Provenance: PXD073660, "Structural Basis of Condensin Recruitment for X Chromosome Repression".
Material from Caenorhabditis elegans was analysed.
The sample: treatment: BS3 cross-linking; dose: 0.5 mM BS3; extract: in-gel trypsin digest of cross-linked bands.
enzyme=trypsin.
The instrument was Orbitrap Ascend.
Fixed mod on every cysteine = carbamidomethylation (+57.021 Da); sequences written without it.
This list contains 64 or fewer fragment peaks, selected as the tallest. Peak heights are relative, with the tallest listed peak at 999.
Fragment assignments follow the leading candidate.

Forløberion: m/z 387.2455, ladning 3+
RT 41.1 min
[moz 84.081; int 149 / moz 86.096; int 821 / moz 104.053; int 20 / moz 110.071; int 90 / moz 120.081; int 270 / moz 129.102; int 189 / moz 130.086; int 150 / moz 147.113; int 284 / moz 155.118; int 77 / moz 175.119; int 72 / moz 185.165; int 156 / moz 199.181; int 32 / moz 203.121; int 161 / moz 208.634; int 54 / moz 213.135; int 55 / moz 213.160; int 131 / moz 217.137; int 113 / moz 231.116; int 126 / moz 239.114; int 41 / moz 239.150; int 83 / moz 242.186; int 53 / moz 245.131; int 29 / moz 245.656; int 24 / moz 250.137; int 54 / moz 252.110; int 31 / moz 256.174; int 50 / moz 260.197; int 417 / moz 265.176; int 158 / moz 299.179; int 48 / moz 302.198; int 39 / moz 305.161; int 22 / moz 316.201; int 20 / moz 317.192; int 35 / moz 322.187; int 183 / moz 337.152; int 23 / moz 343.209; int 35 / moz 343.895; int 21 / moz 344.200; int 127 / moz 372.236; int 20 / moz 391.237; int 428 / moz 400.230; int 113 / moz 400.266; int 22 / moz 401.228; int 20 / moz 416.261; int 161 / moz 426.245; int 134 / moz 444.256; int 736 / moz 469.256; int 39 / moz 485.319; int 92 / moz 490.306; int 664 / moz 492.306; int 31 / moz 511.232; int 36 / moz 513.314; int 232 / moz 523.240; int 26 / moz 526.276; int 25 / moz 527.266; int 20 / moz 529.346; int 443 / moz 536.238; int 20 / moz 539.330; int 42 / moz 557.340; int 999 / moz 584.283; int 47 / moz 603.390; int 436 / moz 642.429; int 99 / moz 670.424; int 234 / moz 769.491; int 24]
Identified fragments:
y1 +K	147.113
y2 +L	260.197
y3 +M	391.237
y4 +V	490.306
y4^2	245.656
y5 +I	603.390
y5^2	302.198
b2 +VR	256.174
b3 +S	343.209
b4 +T	444.256
b5 +I	557.340
b6 +I	670.424
b7 +V	769.491
y1-H2O	129.102
y1-NH3	130.086
y2-H2O	242.186
b2-NH3	239.150
b2-NH3^2	120.081
b4-H2O	426.245
b5-H2O	539.330
a4	416.261
a5	529.346
a6	642.429
internal-IV-CO	185.165
internal-VM-CO	203.121
internal-IV	213.160
internal-ML-CO	217.137
internal-VM	231.116
internal-ML	245.131
internal-IVM	344.200
K-NH3 immonium	84.081
L/I immonium	86.096
M immonium	104.053
Top hit: VRSTIIVMLK
Confidence in the match: confident
Other candidates: none
Molecular formula: C52H98N14O13S
Calculated monoisotopic mass: 1158.7159 Da
Precursor mass error: -1.0 ppm
Matched intensity: 82%
Cleavages seen: 8 of 9
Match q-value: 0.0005
Neutral mass: 1158.715 Da
Stretches of unproven order: V1-R2